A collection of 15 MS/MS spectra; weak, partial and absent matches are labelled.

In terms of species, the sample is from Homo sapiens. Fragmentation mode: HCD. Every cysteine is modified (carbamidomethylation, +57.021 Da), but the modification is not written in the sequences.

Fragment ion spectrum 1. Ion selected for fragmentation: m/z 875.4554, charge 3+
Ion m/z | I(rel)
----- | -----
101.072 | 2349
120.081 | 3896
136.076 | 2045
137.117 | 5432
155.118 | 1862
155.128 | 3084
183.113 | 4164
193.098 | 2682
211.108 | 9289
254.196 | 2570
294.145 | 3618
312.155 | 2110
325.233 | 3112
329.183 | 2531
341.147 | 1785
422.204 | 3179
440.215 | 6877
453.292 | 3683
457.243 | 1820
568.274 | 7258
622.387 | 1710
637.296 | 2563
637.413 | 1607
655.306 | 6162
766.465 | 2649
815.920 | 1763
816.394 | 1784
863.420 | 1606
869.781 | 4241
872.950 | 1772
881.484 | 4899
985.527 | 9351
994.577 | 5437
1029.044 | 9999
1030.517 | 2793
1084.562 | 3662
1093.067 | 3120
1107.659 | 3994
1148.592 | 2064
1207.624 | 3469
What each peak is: 1207.624 y21^2, 881.484 b8, 1029.044 b19^2, 1093.067 b20^2, 1084.562 b20-17^2, 1148.592 b21-17^2, 869.781 p-17^3, 341.147 int(EPGG), 101.072 Imm-Q
Best hit: PLTQKSEPSLRRGQ[+0.9840]EPGGHQKHR (very low, 30%); or PLTQ[+0.9840]KSEPSLRRGQEPGGHQKHR (very low, 15%); or PLTQKSEPSLRRGQEPGGHQ[+0.9840]KHR (very low, 10%); or something else (low, 45%)
Precursor neutral mass: 2623.344 Da

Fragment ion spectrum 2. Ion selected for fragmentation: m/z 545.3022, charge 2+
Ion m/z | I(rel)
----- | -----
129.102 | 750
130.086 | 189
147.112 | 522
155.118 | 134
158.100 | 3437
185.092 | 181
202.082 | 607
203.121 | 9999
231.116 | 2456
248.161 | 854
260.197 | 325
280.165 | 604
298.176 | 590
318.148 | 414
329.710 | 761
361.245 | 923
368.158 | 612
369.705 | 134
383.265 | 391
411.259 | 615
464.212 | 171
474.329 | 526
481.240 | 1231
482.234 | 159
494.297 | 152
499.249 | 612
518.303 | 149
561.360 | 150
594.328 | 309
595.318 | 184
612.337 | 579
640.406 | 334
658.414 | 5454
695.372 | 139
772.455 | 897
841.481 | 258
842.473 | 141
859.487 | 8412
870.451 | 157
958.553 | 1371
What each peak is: 147.112 y1, 248.161 y2, 361.245 y3, 474.329 y4, 561.360 y5, 658.414 y6, 329.710 y6^2, 772.455 y7, 859.487 y8, 958.553 y9, 231.116 b2, 318.148 b3, 129.102 y1-18, 130.086 y1-17, 640.406 y6-18, 841.481 y8-18, 203.121 a2, 185.092 int(PS), 202.082 int(SN), 280.165 int(PSL-18), 298.176 int(PSL), 411.259 int(PSLI)
Best hit: MVSNPSLITK (very high, 99%)
PTMs: none | Elemental formula: C47H84N12O15S | Species: Homo sapiens | Precursor neutral mass: 1088.590 Da

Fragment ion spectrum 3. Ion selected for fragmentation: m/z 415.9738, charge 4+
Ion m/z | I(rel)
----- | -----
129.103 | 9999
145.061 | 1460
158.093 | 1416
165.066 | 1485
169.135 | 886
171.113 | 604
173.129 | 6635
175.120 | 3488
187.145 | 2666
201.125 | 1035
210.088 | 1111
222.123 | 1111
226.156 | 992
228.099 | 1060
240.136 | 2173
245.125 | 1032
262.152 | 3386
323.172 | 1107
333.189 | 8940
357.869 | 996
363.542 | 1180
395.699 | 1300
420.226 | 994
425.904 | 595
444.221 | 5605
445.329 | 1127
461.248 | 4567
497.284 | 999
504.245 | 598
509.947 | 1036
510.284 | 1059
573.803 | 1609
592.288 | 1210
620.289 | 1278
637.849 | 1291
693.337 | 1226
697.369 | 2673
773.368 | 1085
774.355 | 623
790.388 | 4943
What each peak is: 175.120 y1, 262.152 y2, 333.189 y3, 461.248 y4, 592.288 y5, 693.337 y6, 790.388 y7, 395.699 y7^2, 573.803 y10^2, 637.849 y11^2, 158.093 y1-17, 245.125 y2-17, 444.221 y4-17, 222.123 y4-18^2, 773.368 y7-17, 145.061 a2, 226.156 int(KP)
Best hit: N[+0.9840]GTIKVEKPTMQASR (very high, 99%)
PTMs: deamidation on N1 | Elemental formula: C69H121N21O24S | Species: Homo sapiens | Precursor neutral mass: 1659.866 Da

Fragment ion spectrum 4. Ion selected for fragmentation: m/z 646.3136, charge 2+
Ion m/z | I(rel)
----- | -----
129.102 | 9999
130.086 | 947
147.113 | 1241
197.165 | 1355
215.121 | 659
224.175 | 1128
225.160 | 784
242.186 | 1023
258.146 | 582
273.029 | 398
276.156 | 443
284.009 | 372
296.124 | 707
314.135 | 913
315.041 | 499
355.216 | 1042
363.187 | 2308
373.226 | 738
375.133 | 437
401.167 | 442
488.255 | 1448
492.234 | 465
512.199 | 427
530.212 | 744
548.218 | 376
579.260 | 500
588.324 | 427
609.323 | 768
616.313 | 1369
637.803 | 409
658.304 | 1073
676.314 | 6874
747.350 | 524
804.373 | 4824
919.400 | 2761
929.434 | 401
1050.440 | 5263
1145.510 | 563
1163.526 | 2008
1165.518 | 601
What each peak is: 147.113 y1, 276.156 y2, 363.187 y3, 492.234 y4, 579.260 y5, 676.314 y6, 747.350 y7, 804.373 y8, 919.400 y9, 1050.440 y10, 1163.526 y11, 242.186 b2, 373.226 b3, 488.255 b4, 616.313 b6, 929.434 b9, 1145.510 b11, 129.102 y1-18, 130.086 y1-17, 258.146 y2-18, 658.304 y6-18, 224.175 b2-18, 225.160 b2-17, 355.216 b3-18, 637.803 p-17^2, 296.124 int(PSE-18), 314.135 int(PSE), 375.133 int(MDGA), 401.167 int(PSES), 530.212 int(PSESE)
Best hit: KLMDGAPSESEK (very high, 99%)
PTMs: none | Elemental formula: C53H90N14O21S | Species: Homo sapiens | Precursor neutral mass: 1290.613 Da

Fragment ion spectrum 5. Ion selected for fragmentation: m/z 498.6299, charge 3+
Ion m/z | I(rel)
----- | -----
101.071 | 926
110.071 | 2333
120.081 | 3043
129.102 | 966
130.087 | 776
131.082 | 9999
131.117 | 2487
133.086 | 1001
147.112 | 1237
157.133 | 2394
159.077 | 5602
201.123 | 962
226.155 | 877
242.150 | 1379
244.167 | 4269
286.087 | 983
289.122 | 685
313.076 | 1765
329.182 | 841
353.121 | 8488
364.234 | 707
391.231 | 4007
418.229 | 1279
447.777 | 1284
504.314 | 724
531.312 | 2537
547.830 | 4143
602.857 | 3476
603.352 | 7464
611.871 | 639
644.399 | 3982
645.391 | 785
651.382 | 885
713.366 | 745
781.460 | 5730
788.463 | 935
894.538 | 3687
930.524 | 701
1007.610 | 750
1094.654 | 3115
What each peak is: 147.112 y1, 244.167 y2, 418.229 y4, 531.312 y5, 644.399 y6, 781.460 y7, 391.231 y7^2, 894.538 y8, 447.777 y8^2, 1007.610 y9, 504.314 y9^2, 1094.654 y10, 547.830 y10^2, 611.871 y11^2, 159.077 b2, 129.102 y1-18, 130.087 y1-17, 226.155 y2-18, 602.857 y11-18^2, 603.352 y11-17^2, 131.082 a2, 201.123 int(SL), 242.150 int(LQ), 329.182 int(LQS), 364.234 int(LLH), 101.071 Imm-Q, 110.071 Imm-H
Best hit: SALQSLLHLLSSPK (very high, 99%)
PTMs: none | Elemental formula: C67H116N18O20 | Species: Homo sapiens | Precursor neutral mass: 1492.868 Da

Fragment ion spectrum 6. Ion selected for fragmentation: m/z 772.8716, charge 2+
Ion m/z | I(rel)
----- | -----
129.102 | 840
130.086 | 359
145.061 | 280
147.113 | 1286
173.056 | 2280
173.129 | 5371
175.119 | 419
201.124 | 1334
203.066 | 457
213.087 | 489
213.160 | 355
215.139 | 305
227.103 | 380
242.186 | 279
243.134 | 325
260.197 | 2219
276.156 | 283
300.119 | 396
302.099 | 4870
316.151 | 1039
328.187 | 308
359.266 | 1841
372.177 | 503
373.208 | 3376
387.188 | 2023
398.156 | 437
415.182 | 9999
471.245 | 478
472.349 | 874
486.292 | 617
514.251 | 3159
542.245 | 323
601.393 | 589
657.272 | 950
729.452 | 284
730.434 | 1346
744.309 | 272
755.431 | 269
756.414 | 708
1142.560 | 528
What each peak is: 147.113 y1, 276.156 y2, 373.208 y3, 486.292 y4, 1142.560 y10, 201.124 b2, 316.151 b3, 129.102 y1-18, 130.086 y1-17, 514.251 y9-18^2, 173.129 a2, 300.119 int(DSP), 471.245 int(LEN[+0.9840]I), 542.245 int(PDSLE), 657.272 int(PDSLEN[+0.9840])
Best hit: SIDSPDSLEN[+0.9840]IPEK (very high, 99%)
PTMs: deamidation on N10 | Elemental formula: C65H105N15O28 | Precursor neutral mass: 1543.729 Da

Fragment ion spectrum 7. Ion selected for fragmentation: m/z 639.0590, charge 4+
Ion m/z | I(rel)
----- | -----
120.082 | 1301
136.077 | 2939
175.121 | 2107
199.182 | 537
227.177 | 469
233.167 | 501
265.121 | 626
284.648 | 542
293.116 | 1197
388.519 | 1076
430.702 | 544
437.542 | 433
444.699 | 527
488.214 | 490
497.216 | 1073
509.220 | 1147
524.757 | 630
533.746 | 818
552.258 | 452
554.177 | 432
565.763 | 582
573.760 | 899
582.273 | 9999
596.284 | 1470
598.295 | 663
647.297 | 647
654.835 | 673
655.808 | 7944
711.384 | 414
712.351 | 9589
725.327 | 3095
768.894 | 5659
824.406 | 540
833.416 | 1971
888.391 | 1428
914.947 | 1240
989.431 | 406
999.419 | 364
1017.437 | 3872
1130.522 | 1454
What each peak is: 497.216 b5, 596.284 b6, 725.327 b7, 888.391 b8, 444.699 b8^2, 1017.437 b9, 509.220 b9^2, 1130.522 b10, 565.763 b10^2, 524.757 y8-17^2, 999.419 b9-18, 120.082 Imm-F, 136.077 Imm-Y
Best hit: GSSHQVEYEILFPGCVLRWQF isolated at M+1 (low, 60%); or GSSHQVEYEILFPGCVLRWQ[+0.9840]F (very low, 25%)
Precursor neutral mass: 2552.207 Da (M+1 peak)

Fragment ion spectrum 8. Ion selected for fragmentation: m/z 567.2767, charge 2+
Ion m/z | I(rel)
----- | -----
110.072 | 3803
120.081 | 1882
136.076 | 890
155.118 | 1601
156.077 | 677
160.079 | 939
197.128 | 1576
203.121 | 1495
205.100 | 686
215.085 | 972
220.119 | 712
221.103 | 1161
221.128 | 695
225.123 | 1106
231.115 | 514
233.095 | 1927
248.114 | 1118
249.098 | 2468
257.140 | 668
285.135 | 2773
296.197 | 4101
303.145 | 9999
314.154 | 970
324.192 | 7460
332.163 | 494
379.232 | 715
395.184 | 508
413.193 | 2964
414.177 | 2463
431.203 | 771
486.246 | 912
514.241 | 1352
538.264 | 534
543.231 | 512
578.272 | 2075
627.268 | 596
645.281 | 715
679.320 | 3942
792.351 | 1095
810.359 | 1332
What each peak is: 303.145 y2, 431.203 y3, 578.272 y4, 679.320 y5, 810.359 y6, 225.123 b2, 324.192 b3, 285.135 y2-18, 413.193 y3-18, 414.177 y3-17, 792.351 y6-18, 538.264 b5-18, 197.128 a2, 296.197 a3, 203.121 int(VM-28), 205.100 int(MT-28), 215.085 int(MT-18), 231.115 int(VM), 233.095 int(MT), 314.154 int(VMT-18), 332.163 int(VMT), 514.241 int(TFQH), 110.072 Imm-H, 120.081 Imm-F
Best hit: [-17.0265]-QLVMTFQHF (very high, 99%)
PTMs: cyclisation to pyroglutamate on the N-terminus | Elemental formula: C54H76N12O13S | Species: Homo sapiens | Precursor neutral mass: 1132.539 Da

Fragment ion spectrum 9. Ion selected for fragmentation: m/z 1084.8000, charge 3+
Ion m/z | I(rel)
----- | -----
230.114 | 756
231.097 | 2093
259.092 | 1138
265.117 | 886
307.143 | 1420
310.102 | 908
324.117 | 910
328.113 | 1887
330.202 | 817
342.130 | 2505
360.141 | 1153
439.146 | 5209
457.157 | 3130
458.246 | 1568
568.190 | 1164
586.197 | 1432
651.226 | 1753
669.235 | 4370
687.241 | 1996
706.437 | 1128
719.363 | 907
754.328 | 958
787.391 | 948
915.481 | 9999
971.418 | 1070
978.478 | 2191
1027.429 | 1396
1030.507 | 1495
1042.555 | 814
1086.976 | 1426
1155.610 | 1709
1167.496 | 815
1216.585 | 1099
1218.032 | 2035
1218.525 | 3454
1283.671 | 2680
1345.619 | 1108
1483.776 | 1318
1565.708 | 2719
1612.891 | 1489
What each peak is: 307.143 y2, 719.363 y5, 915.481 y7, 458.246 y7^2, 1030.507 y8, 1216.585 y9, 1345.619 y10, 1565.708 y12, 971.418 y15^2, 1167.496 y18^2, 1218.032 y19^2, 328.113 b3-17, 457.157 b4-17, 586.197 b5-17, 687.241 b6-17, 230.114 int(TQ), 231.097 int(TE), 259.092 int(EE), 265.117 int(TY), 342.130 int(TEE-18), 360.141 int(TEE), 1218.525 y19^2+i
Best hit: QDTEETITYTQCTDGYEWDPVRQQCK isolated at M+1 (moderate, 75%); or Q[+0.9840]DTEETITYTQCTDGYEWDPVRQQCK (very low, 15%)
Species: Homo sapiens | Precursor neutral mass: 3251.378 Da (M+1 peak)

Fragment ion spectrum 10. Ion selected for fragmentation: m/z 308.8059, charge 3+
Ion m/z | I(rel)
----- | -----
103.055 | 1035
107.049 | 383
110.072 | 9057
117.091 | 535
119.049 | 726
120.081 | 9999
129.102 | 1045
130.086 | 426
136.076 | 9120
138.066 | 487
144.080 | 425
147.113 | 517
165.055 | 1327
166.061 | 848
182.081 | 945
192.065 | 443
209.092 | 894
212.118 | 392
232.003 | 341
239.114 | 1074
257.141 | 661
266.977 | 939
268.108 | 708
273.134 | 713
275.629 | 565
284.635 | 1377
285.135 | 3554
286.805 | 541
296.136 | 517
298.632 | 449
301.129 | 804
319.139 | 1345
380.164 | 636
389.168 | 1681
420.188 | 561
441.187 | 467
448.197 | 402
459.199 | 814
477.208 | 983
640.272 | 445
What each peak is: 182.081 y1, 319.139 y2, 420.188 y3, 477.208 y4, 640.272 y5, 389.168 y6^2, 285.135 b2, 448.197 b3, 301.129 y2-18, 459.199 y4-18, 380.164 y6-18^2, 257.141 a2, 239.114 int(TH), 296.136 int(GTH), 110.072 Imm-H, 120.081 Imm-F, 136.076 Imm-Y
Best hit: FHYGTHY (very high, 99%)
PTMs: none | Elemental formula: C45H53N11O11 | Precursor neutral mass: 923.396 Da

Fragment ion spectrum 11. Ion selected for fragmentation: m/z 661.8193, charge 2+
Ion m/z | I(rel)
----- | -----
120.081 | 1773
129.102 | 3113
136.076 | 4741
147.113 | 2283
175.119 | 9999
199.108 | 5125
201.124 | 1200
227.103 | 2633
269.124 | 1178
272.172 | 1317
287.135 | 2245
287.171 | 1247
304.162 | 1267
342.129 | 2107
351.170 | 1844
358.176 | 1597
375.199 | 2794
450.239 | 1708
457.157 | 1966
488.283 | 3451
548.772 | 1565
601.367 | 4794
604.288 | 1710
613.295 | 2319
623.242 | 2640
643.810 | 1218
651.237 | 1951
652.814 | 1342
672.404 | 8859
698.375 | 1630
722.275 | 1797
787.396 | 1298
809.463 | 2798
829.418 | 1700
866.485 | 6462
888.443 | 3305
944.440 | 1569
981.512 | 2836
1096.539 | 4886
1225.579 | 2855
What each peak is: 175.119 y1, 304.162 y2, 375.199 y3, 488.283 y4, 601.367 y5, 672.404 y6, 809.463 y7, 866.485 y8, 981.512 y9, 1096.539 y10, 548.772 y10^2, 1225.579 y11, 613.295 y11^2, 227.103 b2, 342.129 b3, 457.157 b4, 651.237 b6, 722.275 b7, 287.135 y2-17, 358.176 y3-17, 604.288 y11-18^2, 199.108 a2, 623.242 a6, 652.814 p-18^2
Best hit: PEDDGHALLAER (very high, 99%)
PTMs: none | Elemental formula: C55H87N17O21 | Species: Homo sapiens | Precursor neutral mass: 1321.624 Da

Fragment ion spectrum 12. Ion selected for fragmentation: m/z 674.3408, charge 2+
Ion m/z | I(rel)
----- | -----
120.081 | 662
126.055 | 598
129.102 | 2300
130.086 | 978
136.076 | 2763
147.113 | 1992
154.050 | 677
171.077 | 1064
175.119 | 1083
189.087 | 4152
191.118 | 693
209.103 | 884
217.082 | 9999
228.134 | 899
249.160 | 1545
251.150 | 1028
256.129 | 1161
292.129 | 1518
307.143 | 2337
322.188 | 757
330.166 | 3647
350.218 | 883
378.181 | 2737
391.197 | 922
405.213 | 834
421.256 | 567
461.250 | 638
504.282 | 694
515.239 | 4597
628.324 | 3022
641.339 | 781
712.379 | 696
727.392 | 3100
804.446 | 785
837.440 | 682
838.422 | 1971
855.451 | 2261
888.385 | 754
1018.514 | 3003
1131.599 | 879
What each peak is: 147.113 y1, 307.143 y2, 378.181 y3, 515.239 y4, 628.324 y5, 727.392 y6, 855.451 y7, 1018.514 y8, 1131.599 y9, 217.082 b2, 330.166 b3, 129.102 y1-18, 130.086 y1-17, 838.422 y7-17, 189.087 a2, 209.103 int(HA), 228.134 int(QV), 251.150 int(LH), 292.129 int(YQ), 322.188 int(LHA), 350.218 int(VLH), 391.197 int(YQV), 405.213 int(LYQ), 421.256 int(VLHA), 504.282 int(LYQV), 136.076 Imm-Y
Best hit: SELYQVLHACK (very high, 99%)
PTMs: only the fixed ones | Elemental formula: C59H94N16O18S | Species: Homo sapiens | Precursor neutral mass: 1346.667 Da

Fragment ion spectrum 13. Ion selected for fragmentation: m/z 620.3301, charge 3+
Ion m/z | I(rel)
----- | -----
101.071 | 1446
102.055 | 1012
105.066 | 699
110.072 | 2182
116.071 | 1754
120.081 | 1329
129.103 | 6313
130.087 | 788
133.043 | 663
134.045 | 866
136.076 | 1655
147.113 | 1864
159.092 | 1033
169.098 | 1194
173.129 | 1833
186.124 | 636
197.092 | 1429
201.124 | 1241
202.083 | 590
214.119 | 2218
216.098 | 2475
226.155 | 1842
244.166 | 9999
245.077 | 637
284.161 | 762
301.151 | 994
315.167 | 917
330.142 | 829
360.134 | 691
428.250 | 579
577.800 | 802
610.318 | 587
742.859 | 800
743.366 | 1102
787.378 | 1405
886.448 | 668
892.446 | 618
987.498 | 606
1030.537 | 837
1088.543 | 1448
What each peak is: 147.113 y1, 244.166 y2, 1030.537 y9, 214.119 b2, 301.151 b3, 129.103 y1-18, 130.087 y1-17, 226.155 y2-18, 197.092 b2-17, 186.124 a2, 315.167 int(SQV), 330.142 int(NSQ), 360.134 int(CQA), 428.250 int(LAKD), 101.071 Imm-Q, 133.043 Imm-C(cam)
Best hit: VNSQVTTVCQALAKDPK (high, 90%)
PTMs: only the fixed ones | Elemental formula: C78H135N23O27S | Species: Homo sapiens | Precursor neutral mass: 1857.968 Da

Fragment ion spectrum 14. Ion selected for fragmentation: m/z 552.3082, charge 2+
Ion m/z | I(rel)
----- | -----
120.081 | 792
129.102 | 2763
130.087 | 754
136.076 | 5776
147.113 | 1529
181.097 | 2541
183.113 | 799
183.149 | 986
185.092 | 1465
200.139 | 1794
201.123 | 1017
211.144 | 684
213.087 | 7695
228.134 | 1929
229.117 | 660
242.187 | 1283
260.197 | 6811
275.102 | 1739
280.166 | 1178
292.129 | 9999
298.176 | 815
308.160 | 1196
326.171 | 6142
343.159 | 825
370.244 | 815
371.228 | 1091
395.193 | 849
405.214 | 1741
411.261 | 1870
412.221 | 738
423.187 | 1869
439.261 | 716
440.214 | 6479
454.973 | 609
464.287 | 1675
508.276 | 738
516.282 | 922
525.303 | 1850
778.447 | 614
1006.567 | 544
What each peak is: 147.113 y1, 260.197 y2, 778.447 y6, 213.087 b2, 326.171 b3, 440.214 b4, 129.102 y1-18, 130.087 y1-17, 242.187 y2-18, 370.244 y3-18, 371.228 y3-17, 308.160 b3-18, 423.187 b4-17, 185.092 a2, 298.176 a3, 412.221 a4, 200.139 int(IN-28), 201.123 int(DI-28), 228.134 int(IN), 229.117 int(DI), 292.129 int(YQ), 343.159 int(DIN), 405.214 int(IYQ), 136.076 Imm-Y
Best hit: PDINIYQLK (very high, 99%)
PTMs: none | Elemental formula: C51H82N12O15 | Species: Homo sapiens | Precursor neutral mass: 1102.602 Da

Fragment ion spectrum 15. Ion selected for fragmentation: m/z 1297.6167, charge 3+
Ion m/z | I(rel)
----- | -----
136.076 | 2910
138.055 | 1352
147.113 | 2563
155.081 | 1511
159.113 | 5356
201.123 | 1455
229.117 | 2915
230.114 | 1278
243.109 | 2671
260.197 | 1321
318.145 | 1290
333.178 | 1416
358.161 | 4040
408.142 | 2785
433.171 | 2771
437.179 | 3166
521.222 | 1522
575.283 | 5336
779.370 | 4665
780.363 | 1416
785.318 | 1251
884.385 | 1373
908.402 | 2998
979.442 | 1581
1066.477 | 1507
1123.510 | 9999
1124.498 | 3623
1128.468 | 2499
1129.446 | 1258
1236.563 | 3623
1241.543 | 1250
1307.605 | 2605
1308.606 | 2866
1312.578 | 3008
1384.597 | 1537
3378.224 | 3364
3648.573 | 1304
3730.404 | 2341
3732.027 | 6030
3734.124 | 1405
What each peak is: 147.113 y1, 333.178 y3, 575.283 y5, 779.370 y7, 908.402 y8, 979.442 y9, 1066.477 y10, 1123.510 y11, 1236.563 y12, 1307.605 y13, 159.113 a2, 155.081 int(PG), 201.123 int(SI), 229.117 int(VE), 230.114 int(TQ), 243.109 int(QN), 318.145 int(PGY), 358.161 int(EDL), 433.171 int(PGYD), 136.076 Imm-Y, 1308.606 y13+i
Best hit: SVPGYDASGHVEDLAAEQNTQITSIAIGSAEGFNQADK (high, 90%)
PTMs: none | Elemental formula: C165H256N46O63 | Species: Homo sapiens | Precursor neutral mass: 3889.828 Da